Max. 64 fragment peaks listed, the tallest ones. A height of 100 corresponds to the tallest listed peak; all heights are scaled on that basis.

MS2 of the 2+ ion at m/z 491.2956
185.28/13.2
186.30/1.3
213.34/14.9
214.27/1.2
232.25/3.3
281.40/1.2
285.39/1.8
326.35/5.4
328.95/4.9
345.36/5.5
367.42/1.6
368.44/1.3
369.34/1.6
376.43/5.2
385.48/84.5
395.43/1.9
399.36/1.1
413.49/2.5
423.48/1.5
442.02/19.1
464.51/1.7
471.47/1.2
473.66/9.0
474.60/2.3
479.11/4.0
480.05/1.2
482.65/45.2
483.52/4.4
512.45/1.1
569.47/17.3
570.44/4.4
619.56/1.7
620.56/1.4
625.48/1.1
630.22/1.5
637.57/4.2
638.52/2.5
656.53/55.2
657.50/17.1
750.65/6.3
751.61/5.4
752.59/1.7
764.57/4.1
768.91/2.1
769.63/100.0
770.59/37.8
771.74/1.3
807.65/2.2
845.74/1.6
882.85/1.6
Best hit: VILSSHLGR - probable; or LAGAVPAGLGR - unlikely
Modifications: none
Calculated monoisotopic mass: 980.5767 Da
Precursor error: -0.1 ppm
Matched intensity: 86%
Measured neutral mass: 980.577 Da
Residues whose order the peaks leave open: S5-H6
Annotation (top candidate): 769.63 = y7, 385.48 = y7(2+), 656.53 = y6, 482.65 = parent-18(2+), 770.59 = y7 13C, 442.02 = y8(2+), 569.47 = y5, 657.50 = y6 13C, 213.34 = b2, 185.28 = a2, 750.65 = b7, 345.36 = y3, 326.35 = b3, 328.95 = y6(2+), 570.44 = y5 13C, 637.57 = b6, 232.25 = y2, 413.49 = b4, 807.65 = b8

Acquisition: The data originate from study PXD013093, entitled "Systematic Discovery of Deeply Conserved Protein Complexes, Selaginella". The sample was sourced from Selaginella moellendorffii. Sample conditions: run type: fraction series; material: green tissue; extract: native protein extract, size exclusion chromatography; fraction: SEC fraction 20. Peptides were produced with trypsin as the protease. Data were collected on Orbitrap Fusion Lumos. Fragment masses are of low resolution, good to about 0.5 m/z.